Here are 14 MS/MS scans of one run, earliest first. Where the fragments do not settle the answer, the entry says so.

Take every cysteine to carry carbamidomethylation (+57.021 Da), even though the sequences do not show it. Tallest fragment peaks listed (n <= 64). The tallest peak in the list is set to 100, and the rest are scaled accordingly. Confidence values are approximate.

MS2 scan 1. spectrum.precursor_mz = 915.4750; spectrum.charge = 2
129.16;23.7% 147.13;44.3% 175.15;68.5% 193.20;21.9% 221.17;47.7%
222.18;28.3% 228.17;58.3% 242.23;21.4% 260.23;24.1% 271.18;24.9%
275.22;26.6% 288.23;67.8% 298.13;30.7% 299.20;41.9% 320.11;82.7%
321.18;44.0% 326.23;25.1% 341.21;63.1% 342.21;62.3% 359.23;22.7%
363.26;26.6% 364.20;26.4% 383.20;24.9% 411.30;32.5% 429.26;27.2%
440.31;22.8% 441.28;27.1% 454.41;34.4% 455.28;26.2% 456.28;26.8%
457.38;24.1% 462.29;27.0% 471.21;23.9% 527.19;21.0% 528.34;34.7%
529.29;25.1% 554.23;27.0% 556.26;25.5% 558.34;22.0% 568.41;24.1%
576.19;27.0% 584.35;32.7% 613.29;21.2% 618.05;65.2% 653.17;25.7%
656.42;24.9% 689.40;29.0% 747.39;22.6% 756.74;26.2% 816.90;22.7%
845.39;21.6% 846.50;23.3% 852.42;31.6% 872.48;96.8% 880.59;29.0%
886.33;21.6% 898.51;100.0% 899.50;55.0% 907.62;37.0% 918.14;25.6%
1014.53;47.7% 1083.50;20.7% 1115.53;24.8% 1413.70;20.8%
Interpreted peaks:
y1-H2O: 129.16
y1: 147.13
a2: 193.20
b2: 221.17
y2-H2O: 242.23
y2: 260.23
b3: 320.11
y3-H2O: 341.21
y3: 359.23
y4-NH3: 429.26
y6-H2O: 613.29
y8: 845.39
b8: 886.33
Likeliest peptide: GYVVTN[Deamidated]NHVVDNASVIK
Confidence in the match: possible
Alternatives: GYVVTNN[Deamidated]HVVDNASVIK (unlikely); GYVVTNNHVVDN[Deamidated]ASVIK (unlikely)
The site of the modification is ambiguous.

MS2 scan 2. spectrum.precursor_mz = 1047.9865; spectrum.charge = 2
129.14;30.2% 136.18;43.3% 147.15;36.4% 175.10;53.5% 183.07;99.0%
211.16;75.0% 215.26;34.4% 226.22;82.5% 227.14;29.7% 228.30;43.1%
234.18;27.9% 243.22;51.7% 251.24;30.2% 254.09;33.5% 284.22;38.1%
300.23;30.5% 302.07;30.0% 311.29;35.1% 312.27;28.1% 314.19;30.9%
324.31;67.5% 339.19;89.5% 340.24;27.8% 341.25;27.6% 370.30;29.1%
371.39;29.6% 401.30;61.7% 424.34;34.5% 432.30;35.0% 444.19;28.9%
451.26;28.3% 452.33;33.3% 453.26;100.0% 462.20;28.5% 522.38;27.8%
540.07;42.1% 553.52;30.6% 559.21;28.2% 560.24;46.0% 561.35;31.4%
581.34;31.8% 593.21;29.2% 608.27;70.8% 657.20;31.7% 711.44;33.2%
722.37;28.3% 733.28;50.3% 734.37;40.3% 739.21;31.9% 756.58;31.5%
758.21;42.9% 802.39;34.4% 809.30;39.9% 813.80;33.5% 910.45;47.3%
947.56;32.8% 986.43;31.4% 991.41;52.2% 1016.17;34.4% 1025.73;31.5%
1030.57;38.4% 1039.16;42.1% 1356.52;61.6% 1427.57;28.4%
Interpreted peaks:
b2: 129.14
imm(Y): 136.18
y1: 147.15
b3: 226.22
b4: 339.19
b5: 452.33
b6: 581.34
y5: 608.27
y6: 722.37
b8: 739.21
y7: 809.30
y8: 910.45
parent-H2O 2+: 1039.16
y12: 1356.52
y13: 1427.57
Likeliest peptide: GAPLLESAPADYTSNGGEW[Dioxidation]K
Confidence in the match: possible

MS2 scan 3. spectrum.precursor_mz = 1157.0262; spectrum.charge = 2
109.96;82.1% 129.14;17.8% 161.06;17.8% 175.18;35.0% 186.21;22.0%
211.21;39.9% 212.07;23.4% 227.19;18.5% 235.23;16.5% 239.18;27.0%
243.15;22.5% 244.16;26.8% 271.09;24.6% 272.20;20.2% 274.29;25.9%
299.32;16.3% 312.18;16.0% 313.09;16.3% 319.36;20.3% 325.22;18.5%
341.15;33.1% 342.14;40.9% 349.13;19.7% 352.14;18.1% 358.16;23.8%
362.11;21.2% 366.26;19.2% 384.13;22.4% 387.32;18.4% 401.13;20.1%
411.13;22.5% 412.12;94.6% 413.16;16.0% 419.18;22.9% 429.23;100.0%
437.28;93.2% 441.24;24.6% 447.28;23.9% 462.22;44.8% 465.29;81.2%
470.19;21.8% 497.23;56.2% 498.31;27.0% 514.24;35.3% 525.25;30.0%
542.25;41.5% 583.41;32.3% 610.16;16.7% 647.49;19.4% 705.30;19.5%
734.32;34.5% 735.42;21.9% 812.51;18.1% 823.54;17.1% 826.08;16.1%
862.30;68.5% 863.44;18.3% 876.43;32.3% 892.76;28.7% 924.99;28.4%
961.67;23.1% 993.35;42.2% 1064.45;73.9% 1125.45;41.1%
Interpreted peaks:
y1: 175.18
b3-NH3: 227.19
b3: 244.16
b4-NH3: 341.15
y3: 349.13
b4: 358.16
a5: 401.13
b5-H2O: 411.13
b5-NH3: 412.12
b5-NH3 isotope: 413.16
b5: 429.23
y4: 462.22
a6: 514.24
b6-NH3: 525.25
b6: 542.25
b7: 705.30
y8: 862.30
y8 isotope: 863.44
y9: 993.35
y10: 1064.45
Likeliest peptide: N[Deamidated]GANAIYSGASEIAMGNNDLSSR
Confidence in the match: likely
Alternatives: NGAN[Deamidated]AIYSGASEIAMGNNDLSSR (unlikely)
The site of the modification is ambiguous.

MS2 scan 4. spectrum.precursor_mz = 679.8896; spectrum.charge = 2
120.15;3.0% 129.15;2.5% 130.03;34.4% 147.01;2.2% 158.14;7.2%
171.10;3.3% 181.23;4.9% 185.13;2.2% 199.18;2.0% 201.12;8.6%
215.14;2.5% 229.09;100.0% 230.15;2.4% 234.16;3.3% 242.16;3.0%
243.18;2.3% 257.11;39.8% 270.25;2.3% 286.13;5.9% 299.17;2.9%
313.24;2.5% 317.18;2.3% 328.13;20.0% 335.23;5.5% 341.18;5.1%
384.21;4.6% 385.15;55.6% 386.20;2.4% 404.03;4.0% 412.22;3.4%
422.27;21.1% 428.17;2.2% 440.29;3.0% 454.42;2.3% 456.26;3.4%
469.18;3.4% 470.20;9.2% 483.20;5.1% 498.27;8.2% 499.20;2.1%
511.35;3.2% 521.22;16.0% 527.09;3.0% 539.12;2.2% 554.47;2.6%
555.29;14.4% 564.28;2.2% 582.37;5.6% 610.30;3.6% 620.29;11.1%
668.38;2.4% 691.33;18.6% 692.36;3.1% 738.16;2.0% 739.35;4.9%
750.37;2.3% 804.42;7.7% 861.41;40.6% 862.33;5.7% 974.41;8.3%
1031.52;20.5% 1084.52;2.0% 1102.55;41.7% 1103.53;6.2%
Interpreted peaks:
y1-NH3: 130.03
y1: 147.01
a2: 229.09
y2: 234.16
b2: 257.11
y3-H2O: 317.18
b3: 328.13
y3: 335.23
b4: 385.15
b4 isotope: 386.20
y4: 422.27
a5: 470.20
b5: 498.27
b5 isotope: 499.20
y5: 521.22
b6: 555.29
y6: 620.29
b7: 668.38
y7: 691.33
y7 isotope: 692.36
b8: 739.35
y8: 804.42
y9: 861.41
y9 isotope: 862.33
y10: 974.41
y11: 1031.52
y12-H2O: 1084.52
y12: 1102.55
y12 isotope: 1103.53
Likeliest peptide: [Delta:H(2)C(2)]-VMAGLGIAVVSTSK
Confidence in the match: probable
Intensity explained: 81%; Bonds covered: 12 of 13; Order not fixed by the main ion series: V1-M2

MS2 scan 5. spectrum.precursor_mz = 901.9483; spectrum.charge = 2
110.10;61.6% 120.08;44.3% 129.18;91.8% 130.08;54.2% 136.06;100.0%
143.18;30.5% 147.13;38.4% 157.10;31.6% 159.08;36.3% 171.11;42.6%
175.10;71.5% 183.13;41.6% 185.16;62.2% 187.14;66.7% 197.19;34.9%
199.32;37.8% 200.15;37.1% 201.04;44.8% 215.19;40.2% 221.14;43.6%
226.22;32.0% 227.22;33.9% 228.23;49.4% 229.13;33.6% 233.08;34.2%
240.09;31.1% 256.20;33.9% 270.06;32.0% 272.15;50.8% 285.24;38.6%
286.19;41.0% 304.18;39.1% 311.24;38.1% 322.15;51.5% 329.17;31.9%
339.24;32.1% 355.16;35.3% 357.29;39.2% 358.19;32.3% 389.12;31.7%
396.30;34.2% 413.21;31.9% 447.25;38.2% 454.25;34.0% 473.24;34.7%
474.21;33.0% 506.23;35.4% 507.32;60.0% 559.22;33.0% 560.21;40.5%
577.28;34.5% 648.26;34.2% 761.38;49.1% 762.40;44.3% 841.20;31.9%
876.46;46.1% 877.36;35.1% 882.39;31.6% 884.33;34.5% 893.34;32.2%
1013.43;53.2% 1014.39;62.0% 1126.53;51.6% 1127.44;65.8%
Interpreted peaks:
imm(H): 110.10
imm(Y): 136.06
y1-H2O: 157.10
y1: 175.10
b2: 221.14
b3: 322.15
b5: 506.23
y8 2+: 507.32
b6: 577.28
y5: 648.26
y6: 761.38
y7: 876.46
y8: 1013.43
y9: 1126.53
Likeliest peptide: GYTLAAVLHDLNQACR picked at isotope +1
Confidence in the match: unlikely
Alternatives: GYTLAAVLHDLNQ[Deamidated]ACR (unlikely); GYTLAAVLHDLN[Deamidated]QACR (unlikely)

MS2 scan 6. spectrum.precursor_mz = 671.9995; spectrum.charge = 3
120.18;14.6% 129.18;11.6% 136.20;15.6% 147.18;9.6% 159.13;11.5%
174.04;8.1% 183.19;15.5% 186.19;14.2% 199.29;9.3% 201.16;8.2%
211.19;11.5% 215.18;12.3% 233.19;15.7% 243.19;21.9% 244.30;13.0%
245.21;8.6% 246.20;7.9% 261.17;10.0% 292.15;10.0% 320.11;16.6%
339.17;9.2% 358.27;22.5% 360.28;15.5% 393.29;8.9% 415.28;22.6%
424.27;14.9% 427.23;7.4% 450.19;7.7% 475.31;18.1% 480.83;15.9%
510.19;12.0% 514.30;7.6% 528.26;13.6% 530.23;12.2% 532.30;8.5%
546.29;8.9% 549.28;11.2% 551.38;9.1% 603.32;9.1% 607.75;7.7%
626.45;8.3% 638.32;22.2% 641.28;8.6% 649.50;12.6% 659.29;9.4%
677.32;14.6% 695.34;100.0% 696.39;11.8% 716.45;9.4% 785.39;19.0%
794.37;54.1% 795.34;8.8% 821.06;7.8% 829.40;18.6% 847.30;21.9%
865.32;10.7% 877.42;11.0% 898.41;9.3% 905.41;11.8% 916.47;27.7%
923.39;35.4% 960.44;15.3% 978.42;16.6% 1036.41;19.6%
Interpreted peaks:
imm(Y): 136.20
y1: 147.18
y2: 246.20
a2: 292.15
b2: 320.11
y3: 360.28
y4: 475.31
b8-H2O 2+: 480.83
b4: 530.23
b9 2+: 546.29
y5: 638.32
b5-H2O: 659.29
b5: 677.32
y6: 695.34
y6 isotope: 696.39
y7: 794.37
y7 isotope: 795.34
b7: 865.32
y16 2+: 898.41
y8: 923.39
b8-H2O: 960.44
b8: 978.42
Likeliest peptide: W[Dioxidation]TPIM[Oxidation]STLLEVGYDNVK
Confidence in the match: probable
Intensity explained: 45%; Bonds covered: 14 of 16; Order not fixed by the main ion series: P3-I4, S6-T7

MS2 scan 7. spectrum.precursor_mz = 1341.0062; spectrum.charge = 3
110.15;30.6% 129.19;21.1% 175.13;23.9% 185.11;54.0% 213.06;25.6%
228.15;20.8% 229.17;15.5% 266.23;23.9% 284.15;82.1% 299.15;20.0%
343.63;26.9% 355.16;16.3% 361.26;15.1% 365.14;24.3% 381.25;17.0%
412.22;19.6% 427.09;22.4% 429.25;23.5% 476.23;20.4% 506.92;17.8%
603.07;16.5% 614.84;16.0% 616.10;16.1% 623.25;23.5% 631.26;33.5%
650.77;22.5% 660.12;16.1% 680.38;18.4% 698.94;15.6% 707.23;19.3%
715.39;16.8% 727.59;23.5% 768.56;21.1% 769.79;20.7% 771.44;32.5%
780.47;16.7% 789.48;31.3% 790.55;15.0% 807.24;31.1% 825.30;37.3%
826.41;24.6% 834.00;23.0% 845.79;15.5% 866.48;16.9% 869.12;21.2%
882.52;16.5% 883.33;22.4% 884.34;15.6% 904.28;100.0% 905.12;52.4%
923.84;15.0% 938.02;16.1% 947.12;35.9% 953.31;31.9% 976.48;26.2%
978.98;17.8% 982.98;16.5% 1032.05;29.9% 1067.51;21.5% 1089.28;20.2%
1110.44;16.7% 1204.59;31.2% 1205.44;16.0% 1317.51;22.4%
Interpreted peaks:
imm(H): 110.15
a2: 185.11
b2: 213.06
y2: 284.15
b4: 429.25
b11 2+: 603.07
y5: 631.26
y6: 768.56
b7-H2O: 771.44
b7: 789.48
b7 isotope: 790.55
y7: 825.30
y7 isotope: 826.41
b8: 904.28
b8 isotope: 905.12
b18-H2O 2+: 938.02
b18 2+: 947.12
y8: 953.31
y17 2+: 978.98
b20 2+: 1032.05
b11: 1204.59
b11 isotope: 1205.44
y11: 1317.51
Likeliest peptide: IVSEFGRDANDTGSTDVQVALLTAQINHLQGHFAEHK picked at isotope +2
Confidence in the match: probable
Intensity explained: 49%; Bonds covered: 13 of 36; Order not fixed by the main ion series: I1-V2, S3-E4, F5-R7, A9-D11, T12-Q18, V19-A20, L21-I26, N27-L29, F33-E35, H36-K37

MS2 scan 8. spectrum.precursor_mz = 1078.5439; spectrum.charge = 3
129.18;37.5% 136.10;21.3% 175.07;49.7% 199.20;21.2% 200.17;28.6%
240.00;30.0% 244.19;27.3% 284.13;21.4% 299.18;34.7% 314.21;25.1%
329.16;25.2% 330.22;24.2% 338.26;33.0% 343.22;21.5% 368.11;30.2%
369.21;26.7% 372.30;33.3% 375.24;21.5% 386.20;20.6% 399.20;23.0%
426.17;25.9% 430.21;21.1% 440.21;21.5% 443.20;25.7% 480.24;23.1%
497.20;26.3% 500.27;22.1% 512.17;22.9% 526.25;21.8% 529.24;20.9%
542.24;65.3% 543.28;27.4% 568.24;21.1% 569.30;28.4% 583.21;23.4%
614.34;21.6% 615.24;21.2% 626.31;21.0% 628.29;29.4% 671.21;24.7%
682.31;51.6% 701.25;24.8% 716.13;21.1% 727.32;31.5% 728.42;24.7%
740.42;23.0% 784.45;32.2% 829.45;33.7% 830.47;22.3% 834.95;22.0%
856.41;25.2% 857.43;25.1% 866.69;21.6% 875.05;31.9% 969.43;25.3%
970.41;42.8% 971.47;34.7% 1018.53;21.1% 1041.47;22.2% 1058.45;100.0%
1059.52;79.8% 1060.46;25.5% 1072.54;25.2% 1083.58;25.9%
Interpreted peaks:
y1: 175.07
b2: 200.17
b3: 299.18
b4-H2O: 368.11
y3: 375.24
b4: 386.20
b5-H2O: 497.20
b6: 628.29
y19 2+: 1018.53
parent-H2O 3+: 1072.54
Likeliest peptide: QAVSEIGALASGISGSGPTLFALCDKPETAQ[Deamidated]R picked at isotope +1
Confidence in the match: possible

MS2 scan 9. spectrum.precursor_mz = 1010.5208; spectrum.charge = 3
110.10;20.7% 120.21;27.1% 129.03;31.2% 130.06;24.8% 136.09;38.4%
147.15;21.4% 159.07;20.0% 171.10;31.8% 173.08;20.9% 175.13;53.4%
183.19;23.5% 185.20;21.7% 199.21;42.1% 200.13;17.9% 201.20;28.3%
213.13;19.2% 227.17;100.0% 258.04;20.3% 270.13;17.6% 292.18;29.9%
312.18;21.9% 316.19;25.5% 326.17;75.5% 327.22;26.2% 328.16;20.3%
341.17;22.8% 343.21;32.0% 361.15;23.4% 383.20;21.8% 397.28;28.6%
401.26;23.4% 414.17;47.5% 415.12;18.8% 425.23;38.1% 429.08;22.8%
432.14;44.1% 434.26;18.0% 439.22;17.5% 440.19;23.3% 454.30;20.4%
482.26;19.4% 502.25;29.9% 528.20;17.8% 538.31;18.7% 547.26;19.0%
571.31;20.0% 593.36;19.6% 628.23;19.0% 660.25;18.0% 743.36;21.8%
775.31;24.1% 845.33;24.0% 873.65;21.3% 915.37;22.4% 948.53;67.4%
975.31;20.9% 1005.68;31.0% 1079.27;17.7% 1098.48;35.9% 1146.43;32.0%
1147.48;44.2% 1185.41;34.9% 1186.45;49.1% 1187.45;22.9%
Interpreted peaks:
y1-H2O: 129.03
y1: 147.15
imm(W): 159.07
a4: 361.15
y4: 432.14
b5: 502.25
y5: 547.26
b7: 743.36
y12: 1147.48
Likeliest peptide: MSLGIQLAPALVACSAWLSVNGGEGDTLAK
Confidence in the match: unlikely

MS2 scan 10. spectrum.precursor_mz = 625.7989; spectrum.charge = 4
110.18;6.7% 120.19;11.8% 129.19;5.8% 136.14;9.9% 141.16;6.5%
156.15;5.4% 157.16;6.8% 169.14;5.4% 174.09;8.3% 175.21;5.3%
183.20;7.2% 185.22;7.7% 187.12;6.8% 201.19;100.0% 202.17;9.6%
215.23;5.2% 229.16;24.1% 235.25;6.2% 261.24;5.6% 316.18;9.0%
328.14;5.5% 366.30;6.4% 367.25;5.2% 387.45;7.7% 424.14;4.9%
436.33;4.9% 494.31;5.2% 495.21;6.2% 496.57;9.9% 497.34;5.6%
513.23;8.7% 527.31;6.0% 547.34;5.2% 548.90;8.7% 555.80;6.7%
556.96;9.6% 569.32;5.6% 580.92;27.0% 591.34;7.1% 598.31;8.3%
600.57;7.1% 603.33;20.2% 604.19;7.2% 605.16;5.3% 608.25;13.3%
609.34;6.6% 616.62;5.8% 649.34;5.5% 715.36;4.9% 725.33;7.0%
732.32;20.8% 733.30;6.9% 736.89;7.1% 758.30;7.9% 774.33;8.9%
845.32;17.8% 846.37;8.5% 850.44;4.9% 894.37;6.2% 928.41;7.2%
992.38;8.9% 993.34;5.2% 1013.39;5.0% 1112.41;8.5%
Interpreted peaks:
imm(H): 110.18
imm(F): 120.19
imm(Y): 136.14
y1-H2O: 157.16
a2: 201.19
b2: 229.16
b3: 328.14
y8 2+: 496.57
y10 2+: 580.92
y5: 603.33
y5 isotope: 604.19
y6-NH3: 715.36
y6: 732.32
y6 isotope: 733.30
y7: 845.32
y7 isotope: 846.37
y8: 992.38
y8 isotope: 993.34
Likeliest peptide: DIVYFHSLFW[Dioxidation]PAM[Oxidation]LEGSHFR
Confidence in the match: likely

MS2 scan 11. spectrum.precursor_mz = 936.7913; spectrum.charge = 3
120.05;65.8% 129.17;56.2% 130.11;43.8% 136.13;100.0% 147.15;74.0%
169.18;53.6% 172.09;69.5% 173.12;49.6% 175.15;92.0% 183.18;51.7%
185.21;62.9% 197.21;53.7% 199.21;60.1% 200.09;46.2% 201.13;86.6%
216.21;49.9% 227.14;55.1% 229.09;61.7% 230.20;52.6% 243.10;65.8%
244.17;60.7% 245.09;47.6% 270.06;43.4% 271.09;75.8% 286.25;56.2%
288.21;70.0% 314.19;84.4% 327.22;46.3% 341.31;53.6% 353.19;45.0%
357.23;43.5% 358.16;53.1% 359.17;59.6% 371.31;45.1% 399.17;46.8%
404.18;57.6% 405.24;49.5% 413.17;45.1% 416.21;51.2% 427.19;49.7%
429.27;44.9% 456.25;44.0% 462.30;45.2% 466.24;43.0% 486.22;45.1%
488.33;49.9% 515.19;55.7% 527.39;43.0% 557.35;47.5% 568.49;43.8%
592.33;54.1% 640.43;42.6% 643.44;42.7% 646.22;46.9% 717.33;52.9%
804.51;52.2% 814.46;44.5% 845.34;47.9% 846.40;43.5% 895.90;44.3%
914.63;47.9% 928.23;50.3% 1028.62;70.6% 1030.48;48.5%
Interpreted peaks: no ion series assigned
Likeliest peptide: no peptide assigned

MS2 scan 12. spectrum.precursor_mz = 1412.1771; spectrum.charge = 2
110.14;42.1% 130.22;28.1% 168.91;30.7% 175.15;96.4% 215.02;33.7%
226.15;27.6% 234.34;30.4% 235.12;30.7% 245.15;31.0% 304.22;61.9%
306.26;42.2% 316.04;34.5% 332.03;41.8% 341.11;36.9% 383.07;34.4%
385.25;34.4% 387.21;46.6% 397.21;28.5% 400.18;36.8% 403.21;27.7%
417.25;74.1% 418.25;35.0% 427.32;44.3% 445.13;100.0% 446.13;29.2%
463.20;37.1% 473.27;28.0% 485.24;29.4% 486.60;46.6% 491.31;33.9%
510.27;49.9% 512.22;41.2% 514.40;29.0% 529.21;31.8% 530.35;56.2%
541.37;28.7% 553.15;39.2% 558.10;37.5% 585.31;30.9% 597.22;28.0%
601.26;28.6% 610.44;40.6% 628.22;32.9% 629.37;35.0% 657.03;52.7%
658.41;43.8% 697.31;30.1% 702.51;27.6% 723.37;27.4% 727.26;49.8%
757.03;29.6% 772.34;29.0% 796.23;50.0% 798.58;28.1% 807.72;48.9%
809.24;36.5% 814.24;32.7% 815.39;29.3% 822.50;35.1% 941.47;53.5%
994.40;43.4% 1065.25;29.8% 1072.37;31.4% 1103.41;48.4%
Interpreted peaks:
y1: 175.15
y2: 304.22
b3: 316.04
y3: 417.25
b4: 445.13
b4 isotope: 446.13
y4: 530.35
b6-H2O: 597.22
y5: 658.41
b7: 702.51
y6: 772.34
Likeliest peptide: LSDEIGSGVDVAICDTGDM[Oxidation]VNQLIER picked at isotope +1
Confidence in the match: probable
Intensity explained: 23%; Bonds covered: 9 of 25; Order not fixed by the main ion series: L1-D3, I5-S7, G8-V20

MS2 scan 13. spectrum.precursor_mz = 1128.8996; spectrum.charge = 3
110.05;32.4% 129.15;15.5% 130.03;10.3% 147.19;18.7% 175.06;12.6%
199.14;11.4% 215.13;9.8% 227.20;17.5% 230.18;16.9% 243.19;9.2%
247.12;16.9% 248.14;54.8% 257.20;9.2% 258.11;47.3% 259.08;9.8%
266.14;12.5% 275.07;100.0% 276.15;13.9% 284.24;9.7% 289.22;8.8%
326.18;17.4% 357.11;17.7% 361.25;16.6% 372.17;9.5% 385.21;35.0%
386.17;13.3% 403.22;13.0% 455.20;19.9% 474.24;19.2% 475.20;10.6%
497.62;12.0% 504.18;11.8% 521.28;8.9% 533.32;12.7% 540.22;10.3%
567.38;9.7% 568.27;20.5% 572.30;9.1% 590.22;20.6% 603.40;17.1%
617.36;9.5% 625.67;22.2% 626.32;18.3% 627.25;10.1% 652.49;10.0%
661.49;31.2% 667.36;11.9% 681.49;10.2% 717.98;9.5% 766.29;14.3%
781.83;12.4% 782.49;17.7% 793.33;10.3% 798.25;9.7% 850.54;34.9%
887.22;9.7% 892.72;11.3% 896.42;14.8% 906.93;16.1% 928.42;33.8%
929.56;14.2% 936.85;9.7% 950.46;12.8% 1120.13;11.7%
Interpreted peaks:
imm(H): 110.05
y1: 147.19
a2: 247.12
y2: 248.14
b2: 275.07
y3: 361.25
b3-H2O: 385.21
b3: 403.22
y4: 474.24
b4: 504.18
y9 2+: 521.28
b9 2+: 533.32
b10 2+: 590.22
y5: 603.40
b12 2+: 661.49
b5: 667.36
b13 2+: 717.98
b6: 766.29
b14 2+: 793.33
b15 2+: 850.54
b16 2+: 906.93
y8: 928.42
y8 isotope: 929.56
b20-H2O 2+: 1120.13
Likeliest peptide: HHQTYVNNANAALENLPEFASLPVEELITK plus a sodium ion in place of a proton (+21.982 Da), site not determined
Confidence in the match: probable

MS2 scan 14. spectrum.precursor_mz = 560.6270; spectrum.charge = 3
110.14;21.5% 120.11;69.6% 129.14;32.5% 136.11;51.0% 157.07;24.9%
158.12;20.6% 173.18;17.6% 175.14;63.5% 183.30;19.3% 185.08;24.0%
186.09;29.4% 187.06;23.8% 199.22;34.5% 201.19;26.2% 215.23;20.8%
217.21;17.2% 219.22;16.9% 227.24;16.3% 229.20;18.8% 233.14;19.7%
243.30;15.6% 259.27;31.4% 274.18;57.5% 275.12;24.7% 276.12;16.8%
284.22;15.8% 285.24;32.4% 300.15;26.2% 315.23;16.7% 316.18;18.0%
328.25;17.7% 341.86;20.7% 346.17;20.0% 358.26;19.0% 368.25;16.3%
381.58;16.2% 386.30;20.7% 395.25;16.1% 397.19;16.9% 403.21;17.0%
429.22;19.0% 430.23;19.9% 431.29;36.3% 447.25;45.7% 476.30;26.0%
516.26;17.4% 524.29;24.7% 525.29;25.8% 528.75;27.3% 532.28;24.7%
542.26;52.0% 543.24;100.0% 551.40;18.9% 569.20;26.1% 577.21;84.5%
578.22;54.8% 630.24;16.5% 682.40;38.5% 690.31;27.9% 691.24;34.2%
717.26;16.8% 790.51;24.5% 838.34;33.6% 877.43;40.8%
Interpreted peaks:
imm(Y): 136.11
y1-H2O: 157.07
y1: 175.14
y2: 274.18
b3-H2O: 429.22
b3-NH3 or b7-H2O 2+: 430.23
b3: 447.25
y4: 476.30
y5: 577.21
y6: 690.31
b5: 691.24
b7: 877.43
Likeliest peptide: [Acetyl]-IYQMLADLITSDVR
Confidence in the match: probable
Intensity explained: 27%; Bonds covered: 8 of 13; Order not fixed by the main ion series: I1-Q3, M4-L5, A6-D7, S11-D12

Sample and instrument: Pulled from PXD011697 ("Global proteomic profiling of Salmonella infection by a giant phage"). Species sampled: Salmonella phage SPN3US. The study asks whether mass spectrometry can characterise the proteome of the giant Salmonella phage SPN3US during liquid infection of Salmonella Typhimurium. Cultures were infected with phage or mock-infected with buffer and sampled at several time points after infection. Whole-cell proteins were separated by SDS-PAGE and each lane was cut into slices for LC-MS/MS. Cells pelleted, boiled in SDS buffer, separated on 12% SDS-PAGE, each lane cut into six slices, reduced (TCEP), alkylated (iodoacetamide), trypsin digested in gel; HPLC-ESI-MS/MS on Orbitrap Fusion Lumos. Recorded for this sample: material: cells; medium: M9CA medium with glucose. The digestion used trypsin. The mass spectrometer used for acquisition was Orbitrap Fusion Lumos. Fragment masses are of low resolution, good to about 0.5 m/z.